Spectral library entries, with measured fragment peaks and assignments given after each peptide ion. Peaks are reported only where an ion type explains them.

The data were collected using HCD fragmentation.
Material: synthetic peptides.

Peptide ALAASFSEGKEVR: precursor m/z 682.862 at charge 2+
102.055	7	Imm-E
115.086	7	internal AA-CO
120.080	14	Imm-F
143.081	7	internal AA
157.134	69	a2
175.119	19	y1
185.128	78	b2
256.165	74	b3
274.187	39	y2
299.208	7	a4
327.202	13	b4
402.716	10	y7 2+
403.228	13	y3
414.234	8	b5
476.250	8	y8 2+
476.749	8	y8 2+ iso1
519.763	36	y9 2+
555.283	42	y10 2+
581.792	12	y11-H2O 2+
588.345	36	y5
590.799	62	y11 2+
673.857	14	p-H2O 2+
717.391	21	y6
804.418	72	y7
951.491	55	y8
1038.521	100	y9
1091.538	13	b11
1109.550	55	y10
1180.592	60	y11
Match probability: 99%

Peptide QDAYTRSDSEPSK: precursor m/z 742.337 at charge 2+
101.071	7	a1
102.055	5	Imm-E
129.102	25	y1-H2O
130.086	21	y1-NH3
136.076	14	Imm-Y
147.113	34	y1
157.097	9	internal PS-CO
185.092	13	internal PS
216.098	4	a2
216.134	13	y2-H2O
226.083	8	b2-H2O
227.066	7	b2-NH3
234.145	46	y2
244.092	15	b2
297.120	5	b3-H2O
313.187	16	y3-H2O
315.130	12	b3
331.197	100	y3
442.230	8	y4-H2O
547.269	12	y5
568.237	9	b10-H2O 2+
616.763	6	b11-H2O 2+
620.793	13	y11 2+
718.319	4	b6-NH3
733.335	11	p-H2O 2+
733.828	19	p-NH3 2+
919.392	4	b8-H2O
920.377	18	b8-NH3
937.402	32	b8
1007.415	13	b9-NH3
1024.433	11	b9
1125.480	51	a10
1135.471	13	b10-H2O
1136.454	30	b10-NH3
1153.476	59	b10
1169.544	9	y10
1240.581	8	y11
1320.536	5	b12-NH3
1337.565	7	b12
1355.606	8	y12
Match probability: 99%